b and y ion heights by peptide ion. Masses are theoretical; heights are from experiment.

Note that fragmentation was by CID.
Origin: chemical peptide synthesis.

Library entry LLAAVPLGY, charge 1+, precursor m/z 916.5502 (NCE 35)
(803.466,4) "y8"
(735.476,26) "b8"
(690.382,4) "y7"
(678.455,9) "b7"
(619.345,3) "y6"
(565.371,2) "b6"
(548.308,6) "y5"
(468.318,17) "b5"
(449.239,100) "y4"
(369.250,3) "b4"
(352.187,1) "y3"

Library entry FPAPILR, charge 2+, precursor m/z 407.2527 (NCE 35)
(666.430,10) "y6"
(569.377,46) "y5"
(498.340,48) "y4"
(401.287,3) "y3"
(333.719,100) "y6++"
(316.166,18) "b3"
(288.203,2) "y2"
(285.192,13) "y5++"
(249.674,8) "y4++"
(245.128,20) "b2"
(175.119,2) "y1"

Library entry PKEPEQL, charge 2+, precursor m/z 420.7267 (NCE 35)
(743.393,10) "y6"
(709.352,18) "b6"
(615.298,22) "y5"
(581.293,23) "b5"
(486.256,19) "y4"
(452.250,3) "b4"
(389.203,12) "y3"
(372.200,3) "y6++"
(355.198,100) "b3"
(291.150,6) "b5++"
(260.160,10) "y2"
(226.629,9) "b4++"
(226.155,23) "b2"
(132.102,5) "y1"